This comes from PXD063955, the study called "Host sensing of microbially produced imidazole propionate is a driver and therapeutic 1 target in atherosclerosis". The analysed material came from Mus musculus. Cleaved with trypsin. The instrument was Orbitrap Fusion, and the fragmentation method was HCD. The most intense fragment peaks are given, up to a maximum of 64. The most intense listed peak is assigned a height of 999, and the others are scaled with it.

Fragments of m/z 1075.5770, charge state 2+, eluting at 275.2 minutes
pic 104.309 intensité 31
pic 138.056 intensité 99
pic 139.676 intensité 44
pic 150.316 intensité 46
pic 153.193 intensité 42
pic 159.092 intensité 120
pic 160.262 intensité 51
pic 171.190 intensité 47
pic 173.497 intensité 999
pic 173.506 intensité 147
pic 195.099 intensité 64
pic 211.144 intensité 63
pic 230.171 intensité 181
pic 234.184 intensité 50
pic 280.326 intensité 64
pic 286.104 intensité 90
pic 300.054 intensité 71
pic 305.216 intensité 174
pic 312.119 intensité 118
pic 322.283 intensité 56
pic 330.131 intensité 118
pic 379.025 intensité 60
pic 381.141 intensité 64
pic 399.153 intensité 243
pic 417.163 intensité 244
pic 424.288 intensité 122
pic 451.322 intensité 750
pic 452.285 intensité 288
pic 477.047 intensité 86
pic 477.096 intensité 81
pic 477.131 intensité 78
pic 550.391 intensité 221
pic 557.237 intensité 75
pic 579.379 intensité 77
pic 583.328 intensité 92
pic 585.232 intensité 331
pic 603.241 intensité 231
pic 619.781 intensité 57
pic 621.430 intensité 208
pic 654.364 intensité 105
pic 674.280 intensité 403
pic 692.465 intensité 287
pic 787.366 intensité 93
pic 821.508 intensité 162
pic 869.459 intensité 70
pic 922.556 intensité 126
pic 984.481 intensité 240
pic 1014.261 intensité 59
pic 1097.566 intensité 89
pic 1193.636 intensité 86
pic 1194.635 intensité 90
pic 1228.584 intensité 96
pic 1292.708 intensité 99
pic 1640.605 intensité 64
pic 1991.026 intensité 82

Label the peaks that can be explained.
- 305.22: intact tag
- 424.29: a1+
- 451.32: y1+
- 452.29: b1+
- 579.38: y2+
- 583.33: b2+
- 654.36: b3+
- 692.47: y3+
- 821.51: y4+
- 869.46: b5+
- 922.56: y5+
- 984.48: b6+
- 1097.57: b7+

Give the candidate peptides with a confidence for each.
(+304.21)-FMATNDLMTELQK(+304.21) (confidence 0.99)

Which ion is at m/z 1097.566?
The identity of the m/z 1097.566 peak is b7+: the first 7 residues (FMATNDL), charge 1+.